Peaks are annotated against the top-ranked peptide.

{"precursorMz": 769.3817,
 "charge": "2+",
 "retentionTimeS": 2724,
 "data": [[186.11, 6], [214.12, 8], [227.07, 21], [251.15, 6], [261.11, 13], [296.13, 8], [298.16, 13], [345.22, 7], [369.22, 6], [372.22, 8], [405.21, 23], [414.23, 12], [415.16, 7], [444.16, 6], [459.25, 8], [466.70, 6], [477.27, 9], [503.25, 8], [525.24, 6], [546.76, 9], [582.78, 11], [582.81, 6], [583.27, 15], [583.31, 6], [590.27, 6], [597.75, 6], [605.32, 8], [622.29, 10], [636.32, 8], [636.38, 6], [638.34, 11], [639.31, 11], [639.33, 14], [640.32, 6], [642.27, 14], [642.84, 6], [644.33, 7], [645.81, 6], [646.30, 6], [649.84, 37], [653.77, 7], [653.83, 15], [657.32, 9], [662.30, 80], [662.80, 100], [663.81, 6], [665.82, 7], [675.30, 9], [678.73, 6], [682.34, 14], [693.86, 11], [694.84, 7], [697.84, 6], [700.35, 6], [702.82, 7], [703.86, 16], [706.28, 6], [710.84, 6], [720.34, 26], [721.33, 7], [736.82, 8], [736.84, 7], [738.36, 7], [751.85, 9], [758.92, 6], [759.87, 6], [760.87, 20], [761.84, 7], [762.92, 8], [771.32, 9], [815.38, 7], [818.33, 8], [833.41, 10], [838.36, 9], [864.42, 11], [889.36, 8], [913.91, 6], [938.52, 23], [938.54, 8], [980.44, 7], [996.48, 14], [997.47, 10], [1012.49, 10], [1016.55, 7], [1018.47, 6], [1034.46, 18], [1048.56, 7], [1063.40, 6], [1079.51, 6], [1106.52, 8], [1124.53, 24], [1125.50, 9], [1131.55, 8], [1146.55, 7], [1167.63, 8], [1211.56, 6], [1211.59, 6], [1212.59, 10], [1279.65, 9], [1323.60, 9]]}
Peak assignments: y2 261.11; y5 639.33; y8 996.48; y9 1124.53; y10 1211.56; b2 214.12; b4 414.23; b6 657.32; b10^2+ 582.78; y5-NH3 622.29; y7-NH3 864.42; y9-H2O 1106.52; y11-H2O^2+ 653.83; y12-H2O^2+ 710.84; b6-H2O 639.31; b10-H2O 1146.55; b12-NH3^2+ 694.84; parent-NH3^2+ 760.87
Matches:
1. VNLSQDLEHQLQN, 99%
Molecular formula: C64H104N20O24; Explained intensity: 18%; Protein match: ATP-dependent RNA helicase A (DHX9, Q08211); Precursor neutral mass: 1536.749 Da; Termini: one end was not made by the enzyme; Stretches of unproven order: V1-N2, L7-E8, H9-Q10, Q12-N13

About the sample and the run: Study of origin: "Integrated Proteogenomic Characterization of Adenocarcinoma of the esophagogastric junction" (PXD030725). In terms of species, the sample is from Homo sapiens. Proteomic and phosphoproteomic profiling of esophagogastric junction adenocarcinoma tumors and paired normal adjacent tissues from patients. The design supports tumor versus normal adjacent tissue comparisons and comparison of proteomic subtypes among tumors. Sample details: material: esophagogastric junction tissue. The digesting enzyme was trypsin. The peptides were measured on autoflex.